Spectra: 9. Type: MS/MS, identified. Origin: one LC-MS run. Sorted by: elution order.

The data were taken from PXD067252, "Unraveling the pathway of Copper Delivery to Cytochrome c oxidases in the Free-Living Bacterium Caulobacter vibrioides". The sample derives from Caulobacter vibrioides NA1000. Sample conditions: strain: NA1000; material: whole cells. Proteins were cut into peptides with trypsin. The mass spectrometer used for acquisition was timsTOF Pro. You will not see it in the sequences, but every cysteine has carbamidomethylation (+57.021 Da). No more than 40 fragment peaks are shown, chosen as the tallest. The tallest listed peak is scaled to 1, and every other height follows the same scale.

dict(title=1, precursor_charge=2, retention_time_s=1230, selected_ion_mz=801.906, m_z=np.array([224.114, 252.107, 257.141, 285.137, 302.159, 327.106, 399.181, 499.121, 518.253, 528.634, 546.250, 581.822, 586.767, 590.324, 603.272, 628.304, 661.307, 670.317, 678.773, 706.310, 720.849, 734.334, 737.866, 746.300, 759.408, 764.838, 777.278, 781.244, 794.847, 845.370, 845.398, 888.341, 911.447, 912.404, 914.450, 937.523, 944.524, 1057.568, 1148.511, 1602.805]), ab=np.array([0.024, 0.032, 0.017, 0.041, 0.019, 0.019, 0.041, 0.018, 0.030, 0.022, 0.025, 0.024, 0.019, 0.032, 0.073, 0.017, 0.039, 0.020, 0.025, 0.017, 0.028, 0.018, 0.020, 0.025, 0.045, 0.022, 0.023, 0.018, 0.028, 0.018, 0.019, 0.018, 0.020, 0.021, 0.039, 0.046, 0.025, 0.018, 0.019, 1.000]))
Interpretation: GGHFFGGGKPAGAESVK - 90%
Elemental formula: C72H107N21O21 | From protein: Alpha2 macroglobulin domain-containing extracellular protein (CCNA_03686, A0A0H3CDR9) | Protein's organism: Caulobacter vibrioides | Order not shown by the fragments: G1-H3, G7-K9, P10-A11, G12-K17
What each peak is: 224.114 is a3+, 252.107 is b3+, 399.181 is b4+, 518.253 is a5+, 546.250 is b5+, 590.324 is y6+, 603.272 is b6+, 670.317 is b15-H2O++, 845.398 is b9+, 1057.568 is y12+, 1602.805 is p+

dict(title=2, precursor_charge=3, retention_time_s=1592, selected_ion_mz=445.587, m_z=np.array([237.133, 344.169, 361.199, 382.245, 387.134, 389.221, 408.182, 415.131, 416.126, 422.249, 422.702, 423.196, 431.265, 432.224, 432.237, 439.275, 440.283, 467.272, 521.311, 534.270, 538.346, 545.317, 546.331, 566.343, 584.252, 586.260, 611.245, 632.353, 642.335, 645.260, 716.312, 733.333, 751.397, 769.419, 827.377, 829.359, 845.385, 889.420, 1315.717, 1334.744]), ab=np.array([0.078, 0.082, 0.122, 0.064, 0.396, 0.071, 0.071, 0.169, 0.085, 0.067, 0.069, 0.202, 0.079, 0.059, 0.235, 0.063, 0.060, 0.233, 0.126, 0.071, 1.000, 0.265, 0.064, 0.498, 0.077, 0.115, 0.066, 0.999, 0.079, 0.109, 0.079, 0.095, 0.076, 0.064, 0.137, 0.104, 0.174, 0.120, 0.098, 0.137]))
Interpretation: RPGVGVHSLAWR - 99%
Elemental formula: C60H95N21O14 | From protein: PAS-family motility and cell cycle regulatory protein MopJ (mopJ, A0A0H3C6X2) | Protein's organism: Caulobacter vibrioides | Order not shown by the fragments: R1-G5, W11-R12
What each peak is: 237.133 is b2-NH3+, 344.169 is y2-NH3+, 361.199 is y2+, 432.237 is y3+, 467.272 is b5+, 538.346 is a6+, 545.317 is y4+, 566.343 is b6+, 632.353 is y5+, 751.397 is y6-H2O+, 769.419 is y6+, 1334.744 is p+

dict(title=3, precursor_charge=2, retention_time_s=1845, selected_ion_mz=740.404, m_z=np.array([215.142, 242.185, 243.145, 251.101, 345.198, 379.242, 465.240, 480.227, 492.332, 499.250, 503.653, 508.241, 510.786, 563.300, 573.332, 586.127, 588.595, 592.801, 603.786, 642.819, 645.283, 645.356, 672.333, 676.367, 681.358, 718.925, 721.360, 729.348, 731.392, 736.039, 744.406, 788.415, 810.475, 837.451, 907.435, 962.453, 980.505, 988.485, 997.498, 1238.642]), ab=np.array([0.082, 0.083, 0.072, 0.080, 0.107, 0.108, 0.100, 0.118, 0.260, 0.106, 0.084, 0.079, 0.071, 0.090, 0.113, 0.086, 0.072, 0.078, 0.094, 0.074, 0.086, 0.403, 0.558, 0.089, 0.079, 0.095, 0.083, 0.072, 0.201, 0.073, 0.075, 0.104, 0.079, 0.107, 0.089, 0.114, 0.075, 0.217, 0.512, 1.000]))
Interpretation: KIHIDIDPSSINK - 90%
Elemental formula: C65H110N18O21 | From protein: Acetolactate synthase (CCNA_02185, A0A0H3CA17) | Protein's organism: Caulobacter vibrioides | Order not shown by the fragments: D5-D7, P8-K13
What each peak is: 242.185 is b2+, 243.145 is y2-H2O+, 379.242 is b3+, 492.332 is b4+, 499.250 is PSSIN internal, 645.356 is y6+, 676.367 is y12++, 731.392 is p-H2O++, 988.485 is y9+, 1238.642 is y11+

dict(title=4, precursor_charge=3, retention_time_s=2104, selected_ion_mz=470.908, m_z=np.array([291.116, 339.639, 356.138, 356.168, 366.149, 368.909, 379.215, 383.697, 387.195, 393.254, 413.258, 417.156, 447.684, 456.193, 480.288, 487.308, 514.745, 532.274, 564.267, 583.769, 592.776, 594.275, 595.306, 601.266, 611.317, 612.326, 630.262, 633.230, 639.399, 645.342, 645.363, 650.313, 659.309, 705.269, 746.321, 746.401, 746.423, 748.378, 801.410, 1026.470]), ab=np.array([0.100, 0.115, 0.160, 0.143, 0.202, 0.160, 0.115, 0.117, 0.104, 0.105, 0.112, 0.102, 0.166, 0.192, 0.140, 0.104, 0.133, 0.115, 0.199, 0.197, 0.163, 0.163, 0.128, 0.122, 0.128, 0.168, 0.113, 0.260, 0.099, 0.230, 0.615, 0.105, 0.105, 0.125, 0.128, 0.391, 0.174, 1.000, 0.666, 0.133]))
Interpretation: ILGTDYHMSFVK - 99%
Elemental formula: C65H99N15O18S | From protein: Uncharacterized protein (CCNA_00906, A0A0H3C6S5) | Protein's organism: Caulobacter vibrioides | Order not shown by the fragments: D5-Y6, F10-K12
What each peak is: 356.138 is HMS internal, 366.149 is MSF internal, 393.254 is y3+, 480.288 is y4+, 564.267 is y9++, 583.769 is y10-H2O++, 592.776 is y10++, 611.317 is y5+, 748.378 is y6+, 1026.470 is y8+

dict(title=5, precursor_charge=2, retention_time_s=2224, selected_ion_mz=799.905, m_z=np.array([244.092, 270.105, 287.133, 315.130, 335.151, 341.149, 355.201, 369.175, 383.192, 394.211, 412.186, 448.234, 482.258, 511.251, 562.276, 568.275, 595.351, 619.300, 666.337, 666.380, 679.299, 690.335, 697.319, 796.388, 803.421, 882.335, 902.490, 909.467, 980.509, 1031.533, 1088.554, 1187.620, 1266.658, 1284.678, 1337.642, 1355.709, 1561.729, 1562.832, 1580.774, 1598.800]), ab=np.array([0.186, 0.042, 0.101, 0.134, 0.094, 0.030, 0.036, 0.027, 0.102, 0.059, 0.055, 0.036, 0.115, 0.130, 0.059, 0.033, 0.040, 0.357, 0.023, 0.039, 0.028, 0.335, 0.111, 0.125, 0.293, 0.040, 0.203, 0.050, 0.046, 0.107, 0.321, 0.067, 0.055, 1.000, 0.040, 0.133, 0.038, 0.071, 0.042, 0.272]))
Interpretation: GADAPVGEVLAGNLCR - 99%
Elemental formula: C66H111N21O23S | From protein: Xanthine dehydrogenase small subunit (CCNA_02702, A0A0H3CB95) | Protein's organism: Caulobacter vibrioides | Order not shown by the fragments: G1-D3, C15-R16
What each peak is: 244.092 is b3+, 315.130 is b4+, 335.151 is y2+, 383.192 is DAPV internal, 412.186 is b5+, 448.234 is y3+, 511.251 is b6+, 562.276 is y4+, 568.275 is b7+, 595.351 is PVGEVL internal, 619.300 is y5+, 679.299 is b8-H2O+, 690.335 is y6+, 697.319 is b8+, 796.388 is b9+, 803.421 is y7+, 902.490 is y8+, 909.467 is b10+, 980.509 is b11+, 1031.533 is y9+, 1088.554 is y10+, 1187.620 is y11+, 1266.658 is y12-H2O+, 1284.678 is y12+, 1355.709 is y13+, 1598.800 is p+

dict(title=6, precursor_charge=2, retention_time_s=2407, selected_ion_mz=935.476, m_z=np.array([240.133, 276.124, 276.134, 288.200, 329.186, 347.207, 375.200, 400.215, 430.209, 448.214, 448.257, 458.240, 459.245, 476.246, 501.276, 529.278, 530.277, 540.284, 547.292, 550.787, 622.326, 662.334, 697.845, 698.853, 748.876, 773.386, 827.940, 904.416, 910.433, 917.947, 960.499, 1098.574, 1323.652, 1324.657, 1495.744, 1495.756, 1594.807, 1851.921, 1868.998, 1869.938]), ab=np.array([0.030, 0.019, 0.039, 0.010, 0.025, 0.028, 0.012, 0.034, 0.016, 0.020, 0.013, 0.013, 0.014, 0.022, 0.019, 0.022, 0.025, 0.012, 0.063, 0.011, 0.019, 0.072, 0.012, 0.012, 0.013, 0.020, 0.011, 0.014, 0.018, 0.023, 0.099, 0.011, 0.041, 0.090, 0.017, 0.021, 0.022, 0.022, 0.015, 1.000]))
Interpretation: AFGVTAPEHPEIMAMLR - 90%
Elemental formula: C83H132N22O23S2 | From protein: Competence/damage-inducible protein CinA (CCNA_02756, A0A0H3CBF9) | Protein's organism: Caulobacter vibrioides | Order not shown by the fragments: A1-G3, P7-E8, P10-M15, L16-R17
What each peak is: 276.134 is b3+, 288.200 is y2+, 347.207 is a4+, 375.200 is b4+, 448.257 is a5+, 458.240 is b5-H2O+, 476.246 is b5+, 529.278 is b6-H2O+, 540.284 is y9-H2O++, 547.292 is b6+, 662.334 is y11++, 697.845 is y12++, 773.386 is b8+, 910.433 is b9+, 960.499 is y8+, 1323.652 is y11+, 1495.744 is y13+, 1594.807 is y14+, 1869.938 is p+

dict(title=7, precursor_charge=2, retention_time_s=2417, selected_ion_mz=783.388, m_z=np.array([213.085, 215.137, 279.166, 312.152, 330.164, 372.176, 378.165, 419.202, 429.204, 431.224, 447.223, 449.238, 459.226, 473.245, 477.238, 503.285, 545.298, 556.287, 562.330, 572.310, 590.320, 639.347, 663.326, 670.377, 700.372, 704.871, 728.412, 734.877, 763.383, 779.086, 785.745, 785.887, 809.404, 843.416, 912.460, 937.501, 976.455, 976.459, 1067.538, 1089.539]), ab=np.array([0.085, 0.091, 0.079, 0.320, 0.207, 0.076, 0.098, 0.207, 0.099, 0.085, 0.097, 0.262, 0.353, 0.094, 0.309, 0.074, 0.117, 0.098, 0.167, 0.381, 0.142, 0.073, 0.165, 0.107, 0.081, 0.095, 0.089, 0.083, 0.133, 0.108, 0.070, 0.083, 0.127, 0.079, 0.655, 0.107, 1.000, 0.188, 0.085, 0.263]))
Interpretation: ETVFLPDTPFPM(ox)R - 90%
Elemental formula: C72H108N16O21S | From protein: Isoleucine--tRNA ligase (ileS, Q9AAA5) | Protein's organism: Caulobacter vibrioides | Order not shown by the fragments: E1-V3, P6-T8, P9-F10, P11-R13
What each peak is: 213.085 is b2-H2O+, 312.152 is b3-H2O+, 330.164 is b3+, 419.202 is y3+, 449.238 is a4+, 459.226 is b4-H2O+, 477.238 is b4+, 572.310 is b5-H2O+, 590.320 is b5+, 663.326 is y5+, 700.372 is y6-CH4SO+, 912.460 is y8-CH4SO+, 976.455 is y8+, 1089.539 is y9+

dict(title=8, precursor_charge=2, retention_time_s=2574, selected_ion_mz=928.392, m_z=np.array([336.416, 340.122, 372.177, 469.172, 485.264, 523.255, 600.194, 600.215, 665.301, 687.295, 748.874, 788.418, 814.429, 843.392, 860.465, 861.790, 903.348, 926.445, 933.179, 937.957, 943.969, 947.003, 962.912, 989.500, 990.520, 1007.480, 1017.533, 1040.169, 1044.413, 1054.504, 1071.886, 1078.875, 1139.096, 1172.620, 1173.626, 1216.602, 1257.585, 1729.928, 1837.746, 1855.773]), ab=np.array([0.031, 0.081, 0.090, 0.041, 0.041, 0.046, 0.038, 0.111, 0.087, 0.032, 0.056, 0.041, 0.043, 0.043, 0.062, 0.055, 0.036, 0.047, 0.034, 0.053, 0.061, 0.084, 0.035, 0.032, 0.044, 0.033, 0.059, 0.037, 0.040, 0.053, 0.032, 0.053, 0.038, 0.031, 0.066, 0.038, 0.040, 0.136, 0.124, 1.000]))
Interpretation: DSHEMMAEIFNNFDR - 90%
Elemental formula: C78H114N22O27S2 | From protein: Flagellar motor switch protein FliG (fliG, Q04955) | Protein's organism: Caulobacter vibrioides | Order not shown by the fragments: D1-H3, M6-A7, E8-I9, N11-R15
What each peak is: 340.122 is b3+, 469.172 is b4+, 600.215 is b5+, 665.301 is y5+, 1044.413 is b9+, 1054.504 is y8+, 1855.773 is p+

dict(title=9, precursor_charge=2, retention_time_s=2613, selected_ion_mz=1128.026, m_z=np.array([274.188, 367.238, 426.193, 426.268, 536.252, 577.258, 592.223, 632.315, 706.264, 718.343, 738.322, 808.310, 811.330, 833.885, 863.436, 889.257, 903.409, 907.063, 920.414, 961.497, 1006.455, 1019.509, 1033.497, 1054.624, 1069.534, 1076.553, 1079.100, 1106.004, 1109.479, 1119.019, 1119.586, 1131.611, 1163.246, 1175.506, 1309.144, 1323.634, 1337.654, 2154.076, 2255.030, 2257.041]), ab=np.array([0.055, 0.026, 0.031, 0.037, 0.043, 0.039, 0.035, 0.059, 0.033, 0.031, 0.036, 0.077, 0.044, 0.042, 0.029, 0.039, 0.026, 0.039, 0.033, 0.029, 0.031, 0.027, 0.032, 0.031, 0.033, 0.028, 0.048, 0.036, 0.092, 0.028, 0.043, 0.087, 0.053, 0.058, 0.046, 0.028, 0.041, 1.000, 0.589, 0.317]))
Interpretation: FEEADGGTLLLDEISEM(ox)DVR - 90%
Elemental formula: C95H151N23O38S | From protein: Transcriptional regulatory protein FlbD (flbD, P17899) | Protein's organism: Caulobacter vibrioides | Order not shown by the fragments: F1-D5, T8-L9, D12-E16, M17-D18, V19-R20
What each peak is: 274.188 is y2+, 536.252 is y4+, 592.223 is b5+, 706.264 is b7+, 920.414 is b9+, 1033.497 is b10+, 1109.479 is y9+, 1119.019 is p-H2O++, 2255.030 is p+